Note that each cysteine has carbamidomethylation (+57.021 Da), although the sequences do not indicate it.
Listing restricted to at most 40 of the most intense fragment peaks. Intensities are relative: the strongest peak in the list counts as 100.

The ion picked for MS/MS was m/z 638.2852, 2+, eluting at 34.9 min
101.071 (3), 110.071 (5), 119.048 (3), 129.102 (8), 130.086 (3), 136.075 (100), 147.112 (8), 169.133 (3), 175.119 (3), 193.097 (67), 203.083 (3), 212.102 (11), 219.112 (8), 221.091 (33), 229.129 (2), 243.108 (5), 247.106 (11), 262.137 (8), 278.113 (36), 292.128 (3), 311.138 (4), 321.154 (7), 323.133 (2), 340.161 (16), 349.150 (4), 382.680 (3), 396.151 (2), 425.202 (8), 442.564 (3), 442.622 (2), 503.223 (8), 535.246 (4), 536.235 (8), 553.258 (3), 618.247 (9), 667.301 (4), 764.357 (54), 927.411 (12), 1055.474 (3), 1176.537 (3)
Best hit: GYGAYPNQYDK
How sure: secure
Mods: none; Formula: C58H78N14O19; Precursor error: -0.7 ppm; Matched intensity: 89%; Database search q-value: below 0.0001; Observed mass: 1274.556 Da; Order not shown by the fragments: G1-Y2
Annotated peaks: 136.075 -> imm(Y), 193.097 -> a(2), 764.357 -> y(6), 278.113 -> b(3), 221.091 -> b(2), 340.161 -> int(PNQ), 927.411 -> y(7), 212.102 -> int(PN), 618.247 -> int(PNQYD), 503.223 -> int(YPNQ), 129.102 -> y(1)-H2O, 425.202 -> y(3), 147.112 -> y(1), 262.137 -> y(2), 536.235 -> y(4)-NH3, 321.154 -> a(4), 243.108 -> int(NQ), 667.301 -> y(5), 349.150 -> b(4), 535.246 -> y(4)-H2O, 292.128 -> int(QY), 203.083 -> b(2)-H2O, 101.071 -> imm(Q), 382.680 -> y(6)²⁺, 553.258 -> y(4), 1055.474 -> y(9), 130.086 -> y(1)-NH3

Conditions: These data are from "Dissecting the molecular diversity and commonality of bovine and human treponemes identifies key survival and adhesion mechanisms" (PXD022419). Experimental condition: material: cell pellet. The proteins had been digested by trypsin. Instrument: Q Exactive.